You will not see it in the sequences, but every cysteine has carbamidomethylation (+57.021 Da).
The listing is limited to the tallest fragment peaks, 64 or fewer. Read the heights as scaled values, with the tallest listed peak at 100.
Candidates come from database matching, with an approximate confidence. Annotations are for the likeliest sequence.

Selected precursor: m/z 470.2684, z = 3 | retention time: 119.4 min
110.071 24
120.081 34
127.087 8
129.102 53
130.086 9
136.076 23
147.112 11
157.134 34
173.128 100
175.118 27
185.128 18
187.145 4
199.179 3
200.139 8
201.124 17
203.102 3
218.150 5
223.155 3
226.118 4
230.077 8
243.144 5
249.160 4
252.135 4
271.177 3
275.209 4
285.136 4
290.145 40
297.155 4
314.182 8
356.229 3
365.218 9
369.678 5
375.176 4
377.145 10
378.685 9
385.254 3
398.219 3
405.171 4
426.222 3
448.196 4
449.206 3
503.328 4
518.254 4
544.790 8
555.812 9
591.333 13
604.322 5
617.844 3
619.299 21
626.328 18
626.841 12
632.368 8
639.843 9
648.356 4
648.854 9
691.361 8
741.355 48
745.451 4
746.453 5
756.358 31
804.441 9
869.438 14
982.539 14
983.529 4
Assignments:
* 175.118 = y1 +R
* 290.145 = y2 +D
* 405.171 = y3 +D
* 518.254 = y4 +L
* 619.299 = y5 +T
* 756.358 = y6 +H
* 378.685 = y6^2
* 869.438 = y7 +I
* 982.539 = y8 +L
* 555.812 = y9^2 +K
* 591.333 = y10^2 +A
* 617.844 = b11^2
* 369.678 = y6-H2O^2
* 426.222 = y7-H2O^2
* 129.102 = a1
* 200.139 = a2
* 271.177 = a3
* 110.071 = imm. H
Candidate: (carb)-LAAKLIHTLDDR [near certain]
Modified residues: carbamylation on the N-terminus | Theoretical neutral mass: 1407.7834 Da | Matched intensity: 36%

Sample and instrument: The specimen is from Homo sapiens. Sample conditions: strain: LoVo. Digestion: trypsin. The method of fragmentation was HCD.